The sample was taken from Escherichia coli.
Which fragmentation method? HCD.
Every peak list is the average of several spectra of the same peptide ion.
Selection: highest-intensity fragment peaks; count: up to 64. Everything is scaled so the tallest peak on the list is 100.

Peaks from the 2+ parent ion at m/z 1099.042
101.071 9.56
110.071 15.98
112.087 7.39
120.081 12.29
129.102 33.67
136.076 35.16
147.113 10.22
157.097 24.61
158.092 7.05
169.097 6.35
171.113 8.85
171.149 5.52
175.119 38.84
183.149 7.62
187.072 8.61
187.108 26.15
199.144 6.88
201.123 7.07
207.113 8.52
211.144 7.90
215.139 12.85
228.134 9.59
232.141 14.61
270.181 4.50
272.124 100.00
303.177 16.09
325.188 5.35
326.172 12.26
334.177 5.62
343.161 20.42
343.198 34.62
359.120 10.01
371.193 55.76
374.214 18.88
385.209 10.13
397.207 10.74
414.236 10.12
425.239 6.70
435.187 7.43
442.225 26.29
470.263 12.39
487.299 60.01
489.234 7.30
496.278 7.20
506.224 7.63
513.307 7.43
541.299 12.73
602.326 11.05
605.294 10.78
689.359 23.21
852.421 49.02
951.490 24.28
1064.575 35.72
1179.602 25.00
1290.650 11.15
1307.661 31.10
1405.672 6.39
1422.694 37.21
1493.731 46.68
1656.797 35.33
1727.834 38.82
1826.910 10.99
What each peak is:
* 175.12 = y1 +R
* 232.14 = y2 +G
* 303.18 = y3 +A
* 374.21 = y4 +A
* 487.30 = y5 +L
* 602.33 = y6 +D
* 689.36 = y7 +S
* 852.42 = y8 +Y
* 951.49 = y9 +V
* 1064.58 = y10 +L
* 1179.60 = y11 +D
* 1307.66 = y12 +Q
* 1422.69 = y13 +N[Deamidated]
* 1493.73 = y14 +A
* 1656.80 = y15 +Y
* 1727.83 = y16 +A
* 1826.91 = y17 +V
* 157.10 = b2 +GV
* 272.12 = b3 +D
* 371.19 = b4 +V
* 470.26 = b5 +V
* 541.30 = b6 +A
* 158.09 = y1-NH3
* 1405.67 = y13-NH3
* 129.10 = a2
* 343.20 = a4
* 513.31 = a6
* 171.11 = int. VA
* 171.15 = int. VV-CO
* 187.07 = int. AN[Deamidated]
* 199.14 = int. VV
* 270.18 = int. VVA
* 334.18 = int. VAY
* 359.12 = int. N[Deamidated]QD
* 385.21 = int. DVVA
* 101.07 = Q immonium
* 112.09 = R-NH3 immonium
* 136.08 = Y immonium
Best match: GVDVVAYAN[Deamidated]QDLVYSDLAAGR
Match confidence: 99%
Chemical formula: C96H149N25O34 | Organism: Escherichia coli | Residues the ladder does not order: G1-V2